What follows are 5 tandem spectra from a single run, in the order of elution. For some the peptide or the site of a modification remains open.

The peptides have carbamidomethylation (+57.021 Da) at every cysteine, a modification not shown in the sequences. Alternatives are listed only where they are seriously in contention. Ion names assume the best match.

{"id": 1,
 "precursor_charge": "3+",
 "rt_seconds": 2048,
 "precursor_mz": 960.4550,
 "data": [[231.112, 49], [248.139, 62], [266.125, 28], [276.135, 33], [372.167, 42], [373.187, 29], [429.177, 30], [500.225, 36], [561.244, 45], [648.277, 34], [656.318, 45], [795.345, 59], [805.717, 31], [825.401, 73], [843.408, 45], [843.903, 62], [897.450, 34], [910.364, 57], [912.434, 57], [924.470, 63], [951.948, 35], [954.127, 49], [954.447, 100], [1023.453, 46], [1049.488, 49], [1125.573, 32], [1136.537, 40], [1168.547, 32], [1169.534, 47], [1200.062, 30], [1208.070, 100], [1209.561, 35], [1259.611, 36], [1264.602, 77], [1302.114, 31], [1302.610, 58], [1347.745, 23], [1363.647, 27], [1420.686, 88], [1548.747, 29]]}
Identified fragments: y7 (825.401), y8 +S (912.434), y9 +H (1049.488), y20++ (1208.070), y22++ +ST (1302.114), b2 +QF (276.135), a2 (248.139), p-H2O+++ (954.127), p-NH3+++ (954.447), internal PFQ (373.187), y22++ isotope (1302.610)
Rank 1: QFSTPFQLQCHLENVHSPYESTTK as its M+1 isotope
How sure: 60%
Competing matches: none found

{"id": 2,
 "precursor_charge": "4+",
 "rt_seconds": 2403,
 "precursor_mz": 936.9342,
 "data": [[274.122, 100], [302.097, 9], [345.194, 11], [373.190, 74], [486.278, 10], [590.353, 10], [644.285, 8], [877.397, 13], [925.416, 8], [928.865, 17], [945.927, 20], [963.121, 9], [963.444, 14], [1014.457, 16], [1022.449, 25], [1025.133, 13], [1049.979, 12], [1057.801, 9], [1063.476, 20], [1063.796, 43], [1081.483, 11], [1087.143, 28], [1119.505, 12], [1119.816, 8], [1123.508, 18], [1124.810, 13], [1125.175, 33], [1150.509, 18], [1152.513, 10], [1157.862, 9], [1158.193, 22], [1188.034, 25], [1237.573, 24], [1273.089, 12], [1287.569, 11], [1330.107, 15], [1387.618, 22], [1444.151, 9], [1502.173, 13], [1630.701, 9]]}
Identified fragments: y9 (1022.449), y10 +Q (1150.509), y11 +H (1287.569), y11++ (644.285), y15++ (877.397), y16++ +H (945.927), y17++ +H (1014.457), y18++ +A (1049.979), y19++ +F (1123.508), y20++ +E (1188.034), y21++ +V (1237.573), y22++ +A (1273.089), y23++ +N (1330.107), y24++ +D (1387.618), y24+++ (925.416), y25++ +L (1444.151), y25+++ (963.121), y27+++ +AD (1025.133), y28+++ +D (1063.476), y29+++ +A (1087.143), y31+++ +VL (1157.862), b2 +CI (274.122), b3 +V (373.190), b4 +L (486.278), a3 (345.194), internal DAD (302.097), y31+++ isotope (1158.193)
Rank 1: CIVLADADLDNAVEFAHHGVFYHQGQCCIAASR
How sure: 99%
Competing matches: none found
Theoretical neutral mass: 3743.7032 Da

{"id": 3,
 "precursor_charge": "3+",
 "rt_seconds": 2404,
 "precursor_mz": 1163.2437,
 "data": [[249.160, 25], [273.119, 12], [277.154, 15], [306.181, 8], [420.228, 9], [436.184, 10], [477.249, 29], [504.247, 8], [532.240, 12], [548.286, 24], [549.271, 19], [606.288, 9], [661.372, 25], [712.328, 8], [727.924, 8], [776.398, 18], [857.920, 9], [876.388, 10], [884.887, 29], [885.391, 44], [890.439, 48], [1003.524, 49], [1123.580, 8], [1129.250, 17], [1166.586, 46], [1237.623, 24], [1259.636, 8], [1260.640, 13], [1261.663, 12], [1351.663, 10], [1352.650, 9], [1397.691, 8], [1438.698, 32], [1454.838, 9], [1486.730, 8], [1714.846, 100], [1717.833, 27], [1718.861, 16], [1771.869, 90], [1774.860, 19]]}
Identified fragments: y3 +CIK (420.228), y4 +G (477.249), y5 +A (548.286), y6 +L (661.372), y7 +D (776.398), y8 +N (890.439), y9 +L (1003.524), y10 +Y (1166.586), y11 +A (1237.623), y12 +N (1351.663), y13 +S (1438.698), y15 +LY (1714.846), y15++ (857.920), internal LY-CO (249.160), internal SNA (273.119), internal LY (277.154), internal YSNA (436.184)
Rank 1: RDRLLLATMESMNGGKLYSNAYLNDLAGCIK
How sure: 90%
Competing matches: none found
Theoretical neutral mass: 3486.7422 Da

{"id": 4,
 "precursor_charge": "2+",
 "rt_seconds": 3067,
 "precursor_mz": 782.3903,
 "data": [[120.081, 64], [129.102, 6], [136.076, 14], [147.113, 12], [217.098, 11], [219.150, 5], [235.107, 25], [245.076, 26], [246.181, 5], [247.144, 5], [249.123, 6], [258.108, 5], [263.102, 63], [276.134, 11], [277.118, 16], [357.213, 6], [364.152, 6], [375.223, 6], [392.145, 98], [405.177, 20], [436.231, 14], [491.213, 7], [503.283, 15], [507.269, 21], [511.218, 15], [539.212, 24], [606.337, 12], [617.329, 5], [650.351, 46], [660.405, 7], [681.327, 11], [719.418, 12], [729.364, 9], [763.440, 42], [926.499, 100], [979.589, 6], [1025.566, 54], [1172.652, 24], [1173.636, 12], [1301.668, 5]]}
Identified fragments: y1 +K (147.113), y2 +V (246.181), y3 +E (375.223), y4 +Q (503.283), y5 +F (650.351), y6 +I (763.440), y7 +Y (926.499), y8 +V (1025.566), y10 +EF (1301.668), b2 +FD (263.102), b3 +E (392.145), b4 +F (539.212), y1-H2O (129.102), y3-H2O (357.213), a2 (235.107), a3 (364.152), a4 (511.218), internal FV-CO (219.150), internal DE (245.076), internal FV (247.144), internal EF-CO (249.123), internal QE (258.108), internal FQ (276.134), internal EF (277.118), internal FQE (405.177), internal DEFV (491.213), Imm-F (120.081), Imm-Y (136.076)
Rank 1: FDEFVYIFQEVK
How sure: 99%
Competing matches: none found
Theoretical neutral mass: 1562.7657 Da

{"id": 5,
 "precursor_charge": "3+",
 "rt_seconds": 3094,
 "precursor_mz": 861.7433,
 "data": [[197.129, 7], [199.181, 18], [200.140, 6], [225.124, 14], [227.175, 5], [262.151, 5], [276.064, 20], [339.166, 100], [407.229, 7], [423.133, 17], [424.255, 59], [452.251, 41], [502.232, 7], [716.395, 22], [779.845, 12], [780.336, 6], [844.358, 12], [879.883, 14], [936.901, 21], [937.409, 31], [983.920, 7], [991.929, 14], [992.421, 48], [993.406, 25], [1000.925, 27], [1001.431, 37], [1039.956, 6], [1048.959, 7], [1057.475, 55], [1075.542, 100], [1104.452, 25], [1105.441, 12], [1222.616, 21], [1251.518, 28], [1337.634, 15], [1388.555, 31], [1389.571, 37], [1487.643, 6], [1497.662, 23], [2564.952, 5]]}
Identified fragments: y2 +SR (262.151), y8 (1104.452), y9 +F (1251.518), y10 +H (1388.555), y11 +V (1487.643), y12++ +A (779.845), y13++ +E (844.358), y14++ +A (879.883), y15++ +N (936.901), y16++ +Q (1000.925), y17++ +I (1057.475), y4-H2O (502.232), y16-H2O++ (991.929), y16-NH3++ (992.421), y17-NH3++ (1048.959), b2-NH3 (225.124), b3-NH3 (339.166), b4-NH3 (452.251), y15++ isotope (937.409), y16++ isotope (1001.431)
Rank 1: QLNIIQNAEAVHFFCNYEESR as its M+1 isotope
How sure: 90%
Competing matches: none found
Theoretical neutral mass: 2581.2020 Da
Looks chimeric with: LICDFPFDGLLEER (2+, m/z 862.42): b2 (227.175), y6 (716.395), y9 (1075.542), y10 (1222.616), y11 (1337.634), y12 (1497.662)

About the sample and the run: Organism(s): Homo sapiens. The sample: run type: fraction series; strain: MHCC97H; material: cells; health: hepatocellular carcinoma; method: Q Exactive, data-dependent LC-MS/MS; fraction: fraction 11. The fragments were produced by HCD.